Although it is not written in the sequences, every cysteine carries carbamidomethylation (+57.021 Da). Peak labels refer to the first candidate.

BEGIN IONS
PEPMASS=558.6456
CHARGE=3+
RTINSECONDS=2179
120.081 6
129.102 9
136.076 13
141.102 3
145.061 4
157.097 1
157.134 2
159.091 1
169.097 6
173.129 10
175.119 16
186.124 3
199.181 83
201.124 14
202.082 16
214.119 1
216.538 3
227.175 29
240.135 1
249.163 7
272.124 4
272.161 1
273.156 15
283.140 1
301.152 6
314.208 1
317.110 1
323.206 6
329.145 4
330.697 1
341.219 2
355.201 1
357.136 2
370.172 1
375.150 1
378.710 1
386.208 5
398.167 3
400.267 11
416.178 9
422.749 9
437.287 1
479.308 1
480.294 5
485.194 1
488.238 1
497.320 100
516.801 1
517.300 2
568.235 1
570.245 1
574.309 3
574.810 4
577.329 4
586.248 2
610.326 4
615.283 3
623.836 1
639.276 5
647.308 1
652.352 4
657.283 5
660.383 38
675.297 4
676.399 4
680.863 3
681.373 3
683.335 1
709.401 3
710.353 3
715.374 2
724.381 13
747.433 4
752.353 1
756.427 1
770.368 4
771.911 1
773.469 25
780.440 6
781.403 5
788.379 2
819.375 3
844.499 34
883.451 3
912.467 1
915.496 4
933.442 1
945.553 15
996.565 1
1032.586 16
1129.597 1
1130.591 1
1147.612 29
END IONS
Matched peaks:
y(4)+ 497.32
a(2)+ 199.18
y(5)+ 660.38
y(7)+ 844.50
b(2)+ 227.18
y(10)+ 1147.61
y(6)+ 773.47
y(9)+ 1032.59
SGG internal 202.08
y(1)+ 175.12
y(8)+ 945.55
LS internal 201.12
imm Y 136.08
y(14)++ 724.38
y(3)+ 400.27
LS-CO internal 173.13
GV-CO internal 129.10
y(4)++ 249.16
PPK internal 323.21
SGGV internal 301.15
y(4)-NH3+ 480.29
GVD internal 272.12
SG internal 145.06
y(10)++ M+1 574.81
y(12)++ 652.35
GGVD internal 329.15
b(10)-H2O+ 883.45
y(10)++ 574.31
y(13)++ 680.86
y(14)-H2O++ 715.37
GGV internal 214.12
y(15)-H2O++ 771.91
y(5)++ 330.70
DSTA internal 375.15
GV internal 157.10
y(10)-NH3+ 1130.59
b(3)+ 314.21
y(4)-H2O+ 479.31
y(9)++ 516.80
y(10)-H2O+ 1129.60
What it could be:
1. ILSGGVDSTALYPPKR [99%]
Mods: none; Chemical formula: C75H124N20O23; Monoisotopic mass: 1672.9148 Da; Intensity explained: 77%; Bond coverage: 12 of 15; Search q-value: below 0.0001; Taxon: Frankia alni; Order not shown by the fragments: G5-V6, P14-K15

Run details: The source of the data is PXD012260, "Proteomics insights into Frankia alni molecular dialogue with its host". The sample material stems from Frankia alni ACN14a. Recorded for this sample: strain: ACN14a. Enzymatic digestion was performed using trypsin. Spectra were acquired on Q Exactive.